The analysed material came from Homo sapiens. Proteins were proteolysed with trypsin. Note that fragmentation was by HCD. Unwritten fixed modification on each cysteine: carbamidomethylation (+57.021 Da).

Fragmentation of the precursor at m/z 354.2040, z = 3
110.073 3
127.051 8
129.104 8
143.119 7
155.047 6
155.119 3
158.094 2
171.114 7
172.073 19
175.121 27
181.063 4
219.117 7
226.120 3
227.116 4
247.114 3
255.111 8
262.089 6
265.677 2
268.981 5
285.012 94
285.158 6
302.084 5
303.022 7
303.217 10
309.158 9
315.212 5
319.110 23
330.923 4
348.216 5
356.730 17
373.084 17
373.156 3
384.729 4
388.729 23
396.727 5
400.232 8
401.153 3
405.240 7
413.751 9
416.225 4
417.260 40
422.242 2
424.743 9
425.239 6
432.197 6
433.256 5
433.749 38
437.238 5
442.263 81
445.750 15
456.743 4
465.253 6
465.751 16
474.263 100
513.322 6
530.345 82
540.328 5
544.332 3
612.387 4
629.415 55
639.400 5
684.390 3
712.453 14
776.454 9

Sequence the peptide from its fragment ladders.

The precursor sits at m/z 354.2040 with charge 3+, so the neutral mass is 1059.590 Da.

Series: y; read from: C-terminus; start: water plus a proton (19.018):
y1 175.121: +156.103 = R
y2 303.217: +128.096 = K
y3 417.260: +114.043 = N
y4 530.345: +113.085 = L/I
y5 629.415: +99.070 = V
y6 776.454: +147.039 = M(+15.99)
Last y ion to whole peptide (MH+): 284.14 = a gap, perhaps F + H, or Q + R

The b-ion series, read from the N-terminus, with a start of 1.007 (one proton):
b2 171.114: +170.107 = a gap, perhaps A + V, or G + L/I
b3 285.158: +114.044 = N
b4 432.197: +147.039 = M(+15.99)

These steps get as far as {170.107}NM(+15.99)VLNKR, leaving the gaps open. L is written for L/I.

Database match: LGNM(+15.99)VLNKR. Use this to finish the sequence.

170.107: LG, 170.106 by calculation
Total: 1059.586 Da calculated, 1059.590 Da from the precursor.

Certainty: 0.99
Annotated peaks: 143.119 (a(2)), 158.094 (y(1)-NH3), 171.114 (b(2)), 172.073 (internal GN), 175.121 (y(1)), 219.117 (internal M(+15.99)V-CO), 247.114 (internal M(+15.99)V), 262.089 (internal NM(+15.99)), 265.677 (y(4)++), 285.158 (b(3)), 303.217 (y(2)), 315.212 (y(5)++), 319.110 (internal GNM(+15.99)), 356.730 (y(6)-CH4SO++), 388.729 (y(6)++), 400.232 (y(3)-NH3), 413.751 (y(7)-CH4SO++), 417.260 (y(3)), 432.197 (b(4)), 437.238 (y(7)-NH3++), 442.263 (y(8)-CH4SO++), 445.750 (y(7)++), 465.751 (y(8)-NH3++), 474.263 (y(8)++), 513.322 (y(4)-NH3), 530.345 (y(4)), 612.387 (y(5)-NH3), 629.415 (y(5)), 712.453 (y(6)-CH4SO), 776.454 (y(6))